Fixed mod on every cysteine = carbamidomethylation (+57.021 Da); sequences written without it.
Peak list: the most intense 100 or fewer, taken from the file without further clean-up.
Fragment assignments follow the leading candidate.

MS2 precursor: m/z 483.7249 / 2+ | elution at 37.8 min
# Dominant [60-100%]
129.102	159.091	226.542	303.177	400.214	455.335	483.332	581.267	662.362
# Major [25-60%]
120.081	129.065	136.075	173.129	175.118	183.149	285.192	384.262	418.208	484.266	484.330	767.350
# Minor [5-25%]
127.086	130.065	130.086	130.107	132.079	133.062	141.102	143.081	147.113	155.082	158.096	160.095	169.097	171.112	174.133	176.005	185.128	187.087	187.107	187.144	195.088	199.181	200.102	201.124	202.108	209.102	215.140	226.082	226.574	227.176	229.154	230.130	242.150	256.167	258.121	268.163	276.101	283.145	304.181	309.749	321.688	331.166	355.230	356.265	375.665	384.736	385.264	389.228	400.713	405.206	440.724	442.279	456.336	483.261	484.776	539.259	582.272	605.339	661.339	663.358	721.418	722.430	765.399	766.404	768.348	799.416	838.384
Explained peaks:
175.118	y1 +R
303.177	y2 +Q
418.208	y3 +D
581.267	y4 +Y
767.350	y5 +W
838.384	y6 +A
129.065	b2 +GA
200.102	b3 +A
375.665	y5-NH3(2+)
136.075	imm(Y)
159.091	imm(W)
160.095	imm(W) isotope
304.181	y2 isotope
582.272	y4 isotope
768.348	y5 isotope
Likeliest peptide: GAAWYDQR 0.99
Modifications: none | Elemental formula: C43H59N13O13 | Mass error: -0.3 ppm | Protein: Hydroxylamine reductase (hcp, H9UDV4) | Location: 178-185 | Organism: Fervidobacterium pennivorans | Specificity: one end was not made by the enzyme | Order taken from the database: G1-A2

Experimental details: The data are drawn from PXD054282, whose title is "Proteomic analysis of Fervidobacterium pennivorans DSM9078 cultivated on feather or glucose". Source organism: Fervidobacterium pennivorans DSM 9078. Experimental condition: strain: DSM 9078; genome: CP003260. Cleaved with trypsin. The experiment used Orbitrap Exploris 480 as its mass spectrometer.